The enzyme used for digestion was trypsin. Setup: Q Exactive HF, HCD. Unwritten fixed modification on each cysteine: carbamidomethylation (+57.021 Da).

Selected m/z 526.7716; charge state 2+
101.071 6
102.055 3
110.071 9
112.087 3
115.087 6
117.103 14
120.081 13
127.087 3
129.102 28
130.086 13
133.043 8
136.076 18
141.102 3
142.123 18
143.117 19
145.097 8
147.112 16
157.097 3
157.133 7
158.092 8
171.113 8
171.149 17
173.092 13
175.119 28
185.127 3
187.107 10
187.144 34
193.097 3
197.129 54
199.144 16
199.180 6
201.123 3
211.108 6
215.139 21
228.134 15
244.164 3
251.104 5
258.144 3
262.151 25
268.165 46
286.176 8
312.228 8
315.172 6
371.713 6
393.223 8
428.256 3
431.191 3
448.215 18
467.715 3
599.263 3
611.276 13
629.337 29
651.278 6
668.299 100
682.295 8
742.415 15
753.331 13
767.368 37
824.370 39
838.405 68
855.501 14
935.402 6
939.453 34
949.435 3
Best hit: ITAVGYGESR, 0.99
Modified residues: none | Calculated monoisotopic mass: 1051.5298 Da | Mass error: -1.1 ppm | Explained intensity: 64% | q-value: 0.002 | Observed mass: 1051.529 Da
Labelled peaks:
101.071 6 ?
102.055 3 imm E
110.071 9 ?
112.087 3 imm R-NH3
115.087 6 ?
117.103 14 ?
120.081 13 ?
127.087 3 ?
129.102 28 internal-VG-CO
130.086 13 ?
133.043 8 ?
136.076 18 imm Y
141.102 3 ?
142.123 18 ?
143.117 19 internal-AV-CO
145.097 8 internal-TA-CO
147.112 16 ?
157.097 3 internal-VG
157.133 7 ?
158.092 8 y_1-NH3
171.113 8 internal-AV
171.149 17 ?
173.092 13 internal-TA
175.119 28 y_1
185.127 3 ?
187.107 10 ?
187.144 34 a_2
193.097 3 ?
197.129 54 b_2-H2O
199.144 16 ?
199.180 6 ?
201.123 3 ?
211.108 6 ?
215.139 21 b_2
228.134 15 internal-AVG
244.164 3 ?
251.104 5 ?
258.144 3 ?
262.151 25 y_2
268.165 46 b_3-H2O
286.176 8 b_3
312.228 8 ?
315.172 6 ?
371.713 6 ?
393.223 8 ?
428.256 3 ?
431.191 3 y_4-NH3
448.215 18 y_4
467.715 3 ?
599.263 3 ?
611.276 13 y_5
629.337 29 ?
651.278 6 y_6-NH3
668.299 100 y_6
682.295 8 ?
742.415 15 ?
753.331 13 ?
767.368 37 y_7
824.370 39 ?
838.405 68 y_8
855.501 14 ?
935.402 6 ?
939.453 34 y_9
949.435 3 ?